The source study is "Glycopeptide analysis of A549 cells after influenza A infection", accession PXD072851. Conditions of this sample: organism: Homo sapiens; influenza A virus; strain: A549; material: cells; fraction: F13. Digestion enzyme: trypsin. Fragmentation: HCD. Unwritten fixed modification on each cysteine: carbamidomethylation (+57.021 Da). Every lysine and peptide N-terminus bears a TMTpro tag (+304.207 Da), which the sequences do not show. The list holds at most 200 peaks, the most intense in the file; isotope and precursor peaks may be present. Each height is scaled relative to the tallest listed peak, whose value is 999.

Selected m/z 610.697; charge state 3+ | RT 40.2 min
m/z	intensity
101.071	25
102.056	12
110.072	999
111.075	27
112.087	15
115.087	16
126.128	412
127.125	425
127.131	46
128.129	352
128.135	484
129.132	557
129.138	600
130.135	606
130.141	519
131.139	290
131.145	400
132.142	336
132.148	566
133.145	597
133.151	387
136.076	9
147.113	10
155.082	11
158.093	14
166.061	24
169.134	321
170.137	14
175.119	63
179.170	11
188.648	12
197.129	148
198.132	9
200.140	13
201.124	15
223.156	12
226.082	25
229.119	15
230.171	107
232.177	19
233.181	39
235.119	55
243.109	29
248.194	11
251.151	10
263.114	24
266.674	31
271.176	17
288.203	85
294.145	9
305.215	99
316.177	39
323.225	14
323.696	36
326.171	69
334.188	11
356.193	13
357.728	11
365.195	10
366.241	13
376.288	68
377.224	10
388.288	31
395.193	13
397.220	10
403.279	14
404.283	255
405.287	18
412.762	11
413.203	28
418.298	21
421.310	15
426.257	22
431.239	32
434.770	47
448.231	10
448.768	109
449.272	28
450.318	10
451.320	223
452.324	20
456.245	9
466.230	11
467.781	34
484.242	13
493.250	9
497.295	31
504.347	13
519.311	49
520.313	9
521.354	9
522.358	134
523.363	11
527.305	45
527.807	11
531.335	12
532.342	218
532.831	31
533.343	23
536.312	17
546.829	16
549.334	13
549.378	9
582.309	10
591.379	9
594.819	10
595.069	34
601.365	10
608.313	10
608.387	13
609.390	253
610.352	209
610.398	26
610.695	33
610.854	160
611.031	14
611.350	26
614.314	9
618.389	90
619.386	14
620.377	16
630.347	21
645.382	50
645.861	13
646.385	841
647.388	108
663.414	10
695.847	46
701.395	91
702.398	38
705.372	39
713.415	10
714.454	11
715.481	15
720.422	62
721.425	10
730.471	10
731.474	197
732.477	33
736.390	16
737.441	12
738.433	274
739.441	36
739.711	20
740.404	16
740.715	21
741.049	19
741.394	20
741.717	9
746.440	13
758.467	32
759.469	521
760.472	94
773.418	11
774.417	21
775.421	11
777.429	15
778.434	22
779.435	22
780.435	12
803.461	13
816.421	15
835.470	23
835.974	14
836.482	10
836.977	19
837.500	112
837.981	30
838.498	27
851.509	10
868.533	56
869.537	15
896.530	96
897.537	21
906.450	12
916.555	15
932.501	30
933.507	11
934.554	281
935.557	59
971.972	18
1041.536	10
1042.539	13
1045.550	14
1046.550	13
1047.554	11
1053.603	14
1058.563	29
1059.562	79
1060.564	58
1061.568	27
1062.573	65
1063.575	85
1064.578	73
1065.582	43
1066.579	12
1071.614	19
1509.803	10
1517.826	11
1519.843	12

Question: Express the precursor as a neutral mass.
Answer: Mass (neutral) 1829.069 Da, computed as (m/z − 1.00728) × 3.

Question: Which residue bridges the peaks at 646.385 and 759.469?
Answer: Here the gap is 113.084, a match for leucine or isoleucine (L/I) with its residue mass of 113.084.

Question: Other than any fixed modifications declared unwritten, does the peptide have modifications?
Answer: No, none.

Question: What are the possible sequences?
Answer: VQNIHPVESAK
Chance of being right: 0.99

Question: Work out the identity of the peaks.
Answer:
451.320 → y1
522.358 → y2
738.433 → y4
837.500 → y5
934.554 → y6
467.781 → y6^2+
1071.614 → y7
536.312 → y7^2+
404.283 → b1
532.342 → b2
646.385 → b3
759.469 → b4
896.530 → b5
448.768 → b5^2+
497.295 → b6^2+
546.829 → b7^2+
591.379 → y3-H2O
720.422 → y4-H2O
1053.603 → y7-H2O
527.305 → y7-H2O^2+
645.861 → b9-H2O^2+
376.288 → a1
504.347 → a2
618.389 → a3
731.474 → a4
868.533 → a5
610.695 → precursor^3+
169.134 → int. PV-CO
197.129 → int. PV
201.124 → int. VE-CO
223.156 → int. IH-CO
229.119 → int. VE
235.119 → int. HP
243.109 → int. QN
251.151 → int. IH
326.171 → int. PVE
334.188 → int. HPV
356.193 → int. QNI
365.195 → int. NIH
413.203 → int. PVES
484.242 → int. PVESA
493.250 → int. QNIH
101.071 → imm(Q)
102.056 → imm(E)
110.072 → imm(H)
305.215 → cleaved tag
126.128 → reporter ion
127.125 → reporter ion
127.131 → reporter ion
128.129 → reporter ion
128.135 → reporter ion
129.132 → reporter ion
129.138 → reporter ion
130.135 → reporter ion
130.141 → reporter ion
131.139 → reporter ion
131.145 → reporter ion
132.142 → reporter ion
132.148 → reporter ion
133.145 → reporter ion
133.151 → reporter ion
111.075 → imm(H) isotope
170.137 → int. PV-CO isotope
198.132 → int. PV isotope
405.287 → b1 isotope
449.272 → b5^2+ isotope
452.324 → y1 isotope
523.363 → y2 isotope
527.807 → y7-H2O^2+ isotope
533.343 → b2 isotope
611.031 → precursor^3+ isotope
647.388 → b3 isotope
721.425 → y4-H2O isotope
732.477 → a4 isotope
739.441 → y4 isotope
760.472 → b4 isotope
838.498 → y5 isotope
869.537 → a5 isotope
897.537 → b5 isotope
935.557 → y6 isotope
Probable co-eluting peptide: VDVQGEIR [z=2] - y1 175.119, y2 288.203, b2 519.311, y6 701.395, b4 746.440, b5 803.461, y7 816.421, b6 932.501